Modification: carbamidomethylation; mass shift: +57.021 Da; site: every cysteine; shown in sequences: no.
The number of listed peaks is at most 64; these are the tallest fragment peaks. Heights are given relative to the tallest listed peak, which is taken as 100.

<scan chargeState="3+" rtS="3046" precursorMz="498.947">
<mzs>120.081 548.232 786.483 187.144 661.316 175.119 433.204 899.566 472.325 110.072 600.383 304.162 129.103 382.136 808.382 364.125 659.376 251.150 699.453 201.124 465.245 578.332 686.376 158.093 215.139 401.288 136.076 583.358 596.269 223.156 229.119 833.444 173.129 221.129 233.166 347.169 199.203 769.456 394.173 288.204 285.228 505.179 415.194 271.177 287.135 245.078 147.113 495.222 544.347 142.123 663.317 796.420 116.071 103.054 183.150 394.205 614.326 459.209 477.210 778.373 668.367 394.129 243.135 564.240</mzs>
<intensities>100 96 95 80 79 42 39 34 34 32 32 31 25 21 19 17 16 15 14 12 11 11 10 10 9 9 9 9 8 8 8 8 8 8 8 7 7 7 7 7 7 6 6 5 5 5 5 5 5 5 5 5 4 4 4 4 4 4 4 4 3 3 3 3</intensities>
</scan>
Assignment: TIEDHLSVQAIIR, firm
Modifications: none
Chemical formula: C65H111N19O21
Matched intensity: 43%
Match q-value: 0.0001
Protein's organism: Schistosoma mansoni
Ion assignments: 110.07 is immonium H; 158.09 is y1-NH3; 175.12 is y1; 187.14 is a2; 215.14 is b2; 271.18 is y2-NH3; 288.20 is y2; 364.13 is int. EDH-H2O; 382.14 is int. EDH; 401.29 is y3; 459.21 is b4; 472.33 is y4; 495.22 is int. IEDH; 583.36 is y5-NH3; 596.27 is b5; 600.38 is y5; 699.45 is y6; 769.46 is y7-NH3; 778.37 is b7-H2O; 786.48 is y7; 899.57 is y8
Apparently also in the isolation window: VKDLETFLDEER (3+), giving 304.16 is y2; 433.20 is y3; 548.23 is y4; 661.32 is y5; 686.38 is b6; 808.38 is y6; 833.44 is b7

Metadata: The sample analysed here came from Schistosoma mansoni. Cleavage enzyme: trypsin.